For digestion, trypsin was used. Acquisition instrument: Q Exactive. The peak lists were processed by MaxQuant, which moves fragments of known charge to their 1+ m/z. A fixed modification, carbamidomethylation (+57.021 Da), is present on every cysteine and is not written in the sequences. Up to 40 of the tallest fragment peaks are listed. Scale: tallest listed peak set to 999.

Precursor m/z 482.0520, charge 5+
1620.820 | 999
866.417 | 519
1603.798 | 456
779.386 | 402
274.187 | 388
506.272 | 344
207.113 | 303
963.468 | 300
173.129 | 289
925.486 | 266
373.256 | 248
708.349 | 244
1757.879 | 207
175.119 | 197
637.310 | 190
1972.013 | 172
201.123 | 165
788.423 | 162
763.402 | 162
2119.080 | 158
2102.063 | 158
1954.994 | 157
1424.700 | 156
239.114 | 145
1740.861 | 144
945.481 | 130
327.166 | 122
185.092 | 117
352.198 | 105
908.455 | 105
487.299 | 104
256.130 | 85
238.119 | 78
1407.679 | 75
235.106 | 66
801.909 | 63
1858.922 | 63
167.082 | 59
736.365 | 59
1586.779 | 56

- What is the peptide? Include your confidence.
    LSSFLTHPVFNTHHAETNVVR 0.99

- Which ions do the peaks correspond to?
  y1 +R at 175.119, y2 +V at 274.187, y3 +V at 373.256, y4 +N at 487.299, y7 +AET at 788.423, y8 +H at 925.486, y12 at 1424.700, y14 +PV at 1620.820, y15 +H at 1757.879, y16 +T at 1858.922, y17 +L at 1972.013, y18 +F at 2119.080, b2 +LS at 201.123, y8-NH3 at 908.455, y12-NH3 at 1407.679, y14-NH3 at 1603.798, y14-H2O++ at 801.909, y15-NH3 at 1740.861, y17-NH3 at 1954.994, y18-NH3 at 2102.063, a2 at 173.129, int(SF-CO) at 207.113, int(SF) at 235.106, int(TH) at 239.114, int(LTH) at 352.198